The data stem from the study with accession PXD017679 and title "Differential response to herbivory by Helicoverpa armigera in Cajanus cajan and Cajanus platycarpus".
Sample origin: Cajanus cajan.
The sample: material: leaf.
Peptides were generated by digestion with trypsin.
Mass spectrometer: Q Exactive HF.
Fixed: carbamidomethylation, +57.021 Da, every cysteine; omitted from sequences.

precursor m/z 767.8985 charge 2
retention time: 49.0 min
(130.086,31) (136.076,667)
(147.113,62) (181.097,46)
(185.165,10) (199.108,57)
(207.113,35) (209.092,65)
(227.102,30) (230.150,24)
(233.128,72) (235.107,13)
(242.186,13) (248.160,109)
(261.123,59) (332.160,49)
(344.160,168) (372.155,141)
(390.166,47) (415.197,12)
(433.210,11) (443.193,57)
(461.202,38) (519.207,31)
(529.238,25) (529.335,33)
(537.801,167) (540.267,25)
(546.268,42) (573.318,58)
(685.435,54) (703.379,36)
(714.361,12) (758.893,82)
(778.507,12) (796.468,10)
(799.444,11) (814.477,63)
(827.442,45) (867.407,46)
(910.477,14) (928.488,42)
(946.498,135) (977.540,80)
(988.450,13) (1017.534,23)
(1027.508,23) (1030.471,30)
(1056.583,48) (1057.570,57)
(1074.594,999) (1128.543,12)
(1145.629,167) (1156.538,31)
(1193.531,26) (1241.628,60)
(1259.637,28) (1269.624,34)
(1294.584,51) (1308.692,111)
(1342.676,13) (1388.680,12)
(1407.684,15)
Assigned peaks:
| m/z | ion |
|---|---|
| 147.113 | y1 +K |
| 248.160 | y2 +T |
| 529.335 | y5 +PAL |
| 685.435 | y6 +R |
| 814.477 | y7 +E |
| 977.540 | y8 +Y |
| 1074.594 | y9 +P |
| 537.801 | y9^2 |
| 1145.629 | y10 +A |
| 573.318 | y10^2 |
| 1308.692 | y11 +Y |
| 703.379 | y12^2 +P |
| 227.102 | b2 +EP |
| 390.166 | b3 +Y |
| 461.202 | b4 +A |
| 1388.680 | b12 |
| 130.086 | y1-NH3 |
| 230.150 | y2-H2O |
| 796.468 | y7-H2O |
| 1056.583 | y9-H2O |
| 1057.570 | y9-NH3 |
| 209.092 | b2-H2O |
| 372.155 | b3-H2O |
| 443.193 | b4-H2O |
| 988.450 | b8-H2O |
| 1156.538 | b10-H2O |
| 1269.624 | b11-H2O |
| 199.108 | a2 |
| 433.210 | a4 |
| 758.893 | prec-H2O^2 |
| 207.113 | YA-CO internal |
| 233.128 | PY-CO internal |
| 235.107 | YA internal |
| 261.123 | PY internal |
| 332.160 | PYA internal |
| 546.268 | PYER internal |
| 714.361 | PYERPA internal |
| 136.076 | immonium Y |
Call: EPYAPYERPALTK - 99%
Modifications: none | Molecular formula: C71H107N17O21 | Precursor mass error: -0.2 ppm | Intensity explained: 80% | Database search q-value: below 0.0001 | Source protein: monodehydroascorbate reductase (NADH) (KK1_014061, A0A151SV13) | Location: 89-101 | Order not shown by the fragments: P9-L11